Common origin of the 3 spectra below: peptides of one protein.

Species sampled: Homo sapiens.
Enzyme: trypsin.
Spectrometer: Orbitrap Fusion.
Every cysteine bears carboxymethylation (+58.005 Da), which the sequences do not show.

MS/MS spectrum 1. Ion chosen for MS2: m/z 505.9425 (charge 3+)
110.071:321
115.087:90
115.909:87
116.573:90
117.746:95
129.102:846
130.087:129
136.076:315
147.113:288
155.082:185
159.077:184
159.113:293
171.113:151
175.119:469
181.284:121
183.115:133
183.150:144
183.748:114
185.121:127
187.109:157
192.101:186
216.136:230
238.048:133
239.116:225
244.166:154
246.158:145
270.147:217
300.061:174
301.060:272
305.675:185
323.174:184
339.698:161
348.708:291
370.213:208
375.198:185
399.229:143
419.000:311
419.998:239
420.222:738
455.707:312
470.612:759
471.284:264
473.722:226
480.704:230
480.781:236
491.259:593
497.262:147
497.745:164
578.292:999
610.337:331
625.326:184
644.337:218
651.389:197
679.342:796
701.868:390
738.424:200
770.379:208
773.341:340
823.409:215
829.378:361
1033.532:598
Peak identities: 578.29 (y6) | 679.34 (y7) | 420.22 (y4) | 1033.53 (y11) | 491.26 (y5) | 175.12 (y1) | 701.87 (y15^2+) | 644.34 (y14-H2O^2+) | 370.21 (int(PGSK)) | 738.42 (b8) | 651.39 (b7) | 183.15 (a2)
First choice: LPGSKPASVTSAASSR [confident]

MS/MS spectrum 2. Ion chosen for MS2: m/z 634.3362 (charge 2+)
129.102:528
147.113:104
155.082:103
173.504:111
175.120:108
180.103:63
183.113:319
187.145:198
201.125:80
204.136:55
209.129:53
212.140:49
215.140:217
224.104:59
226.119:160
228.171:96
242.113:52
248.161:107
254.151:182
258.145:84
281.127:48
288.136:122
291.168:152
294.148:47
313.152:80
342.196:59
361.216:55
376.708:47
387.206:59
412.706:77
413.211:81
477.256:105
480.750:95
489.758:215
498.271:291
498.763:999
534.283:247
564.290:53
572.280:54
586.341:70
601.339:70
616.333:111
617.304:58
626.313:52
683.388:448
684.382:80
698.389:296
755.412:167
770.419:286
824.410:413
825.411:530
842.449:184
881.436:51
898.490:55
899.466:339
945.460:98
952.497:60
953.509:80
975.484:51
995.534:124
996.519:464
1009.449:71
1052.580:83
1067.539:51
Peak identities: 498.76 (y12^2+) | 825.41 (y10-NH3) | 129.10 (y1-H2O) | 996.52 (y12) | 899.47 (y11) | 183.11 (b2-H2O) | 698.39 (y8) | 534.28 (y13^2+) | 489.76 (y12-H2O^2+) | 842.45 (y10) | 254.15 (b3-H2O) | 755.41 (y9) | 226.12 (int(APG)) | 291.17 (y3) | 147.11 (y1) | 155.08 (int(PG)) | 413.21 (y10-NH3^2+) | 201.13 (b2) | 313.15 (int(APGS)) | 601.34 (y7) | 224.10 (int(PGS-H2O)) | 204.14 (y2) | 242.11 (int(PGS))
First choice: VTAPGSGPPAAASGK [confident]

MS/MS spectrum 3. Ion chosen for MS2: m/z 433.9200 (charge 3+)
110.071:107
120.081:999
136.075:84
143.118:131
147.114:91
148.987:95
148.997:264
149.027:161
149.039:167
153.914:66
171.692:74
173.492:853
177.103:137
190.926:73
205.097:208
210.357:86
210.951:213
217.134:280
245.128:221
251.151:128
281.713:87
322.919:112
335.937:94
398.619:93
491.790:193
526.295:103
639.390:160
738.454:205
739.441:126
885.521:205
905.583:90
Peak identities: 120.08 (immonium F) | 217.13 (int(PF-CO)) | 245.13 (int(PF)) | 205.10 (b2) | 738.45 (y6) | 885.52 (y7) | 491.79 (y8^2+) | 639.39 (y5) | 177.10 (a2) | 251.15 (int(LH)) | 110.07 (immonium H) | 526.30 (y4) | 147.11 (y1)
First choice: FGLPFVLHLEK [confident]

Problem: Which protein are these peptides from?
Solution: Ubiquitin carboxyl-terminal hydrolase 31 (USP31, Q70CQ4).

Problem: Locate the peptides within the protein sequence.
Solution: VTAPGSGPPAAASGK (4-18), FGLPFVLHLEK (473-483), LPGSKPASVTSAASSR (793-808).

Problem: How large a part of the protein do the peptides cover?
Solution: Sequence coverage is 3% (42 of 1352 residues).